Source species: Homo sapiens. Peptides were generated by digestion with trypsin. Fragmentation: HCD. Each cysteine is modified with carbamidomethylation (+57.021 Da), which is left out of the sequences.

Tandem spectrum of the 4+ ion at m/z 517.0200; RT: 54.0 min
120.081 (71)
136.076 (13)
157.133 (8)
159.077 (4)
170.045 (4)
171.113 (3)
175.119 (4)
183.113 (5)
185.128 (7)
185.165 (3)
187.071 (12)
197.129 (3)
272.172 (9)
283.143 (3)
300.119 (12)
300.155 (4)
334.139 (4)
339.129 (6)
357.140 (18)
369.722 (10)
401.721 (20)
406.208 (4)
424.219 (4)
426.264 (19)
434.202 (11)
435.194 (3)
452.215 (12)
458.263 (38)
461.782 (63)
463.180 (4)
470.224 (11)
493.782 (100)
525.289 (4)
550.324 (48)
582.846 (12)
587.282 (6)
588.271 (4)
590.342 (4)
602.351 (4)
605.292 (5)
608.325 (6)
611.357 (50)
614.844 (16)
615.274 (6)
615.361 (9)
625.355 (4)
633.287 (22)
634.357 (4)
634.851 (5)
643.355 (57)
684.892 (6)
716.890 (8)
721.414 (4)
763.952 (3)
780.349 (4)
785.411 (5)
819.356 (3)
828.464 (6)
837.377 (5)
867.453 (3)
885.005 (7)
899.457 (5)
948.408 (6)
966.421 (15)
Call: LGPSDYFGEIALLM(ox)NRPR (0.99)
Modified residues: oxidation on M14
Formula: C92H145N25O27S
Monoisotopic mass: 2064.0462 Da
Bond coverage: 12 of 17
Protein: cAMP-dependent protein kinase type I-alpha regulatory subunit (PRKAR1A, P10644)
Residues: 318-335
Observed mass: 2064.051 Da
Annotation:
120.081 (71) immonium F
136.076 (13) immonium Y
157.133 (8) internal IA-CO
159.077 (4) internal GE-CO
170.045 (4) ?
171.113 (3) b2
175.119 (4) y1
183.113 (5) ?
185.128 (7) internal IA
185.165 (3) ?
187.071 (12) internal GE
197.129 (3) ?
272.172 (9) y2
283.143 (3) ?
300.119 (12) internal PSD
300.155 (4) internal GEI
334.139 (4) internal FGE
339.129 (6) ?
357.140 (18) internal GPSD
369.722 (10) y6-CH4SO(2+)
401.721 (20) y6(2+)
406.208 (4) ?
424.219 (4) ?
426.264 (19) y7-CH4SO(2+)
434.202 (11) ?
435.194 (3) ?
452.215 (12) b5-H2O
458.263 (38) y7(2+)
461.782 (63) y8-CH4SO(2+)
463.180 (4) internal PSDY
470.224 (11) b5
493.782 (100) y8(2+)
525.289 (4) y4-NH3
550.324 (48) y9(2+)
582.846 (12) y10-CH4SO(2+)
587.282 (6) ?
588.271 (4) ?
590.342 (4) ?
602.351 (4) ?
605.292 (5) a6
608.325 (6) ?
611.357 (50) y11-CH4SO(2+)
614.844 (16) y10(2+)
615.274 (6) b6-H2O
615.361 (9) ?
625.355 (4) y5-CH4SO
633.287 (22) b6
634.357 (4) ?
634.851 (5) ?
643.355 (57) y11(2+)
684.892 (6) y12-CH4SO(2+)
716.890 (8) y12(2+)
721.414 (4) ?
763.952 (3) ?
780.349 (4) b7
785.411 (5) y6-NH3
819.356 (3) ?
828.464 (6) ?
837.377 (5) b8
867.453 (3) y15-CH4SO(2+)
885.005 (7) ?
899.457 (5) y15(2+)
948.408 (6) b9-H2O
966.421 (15) b9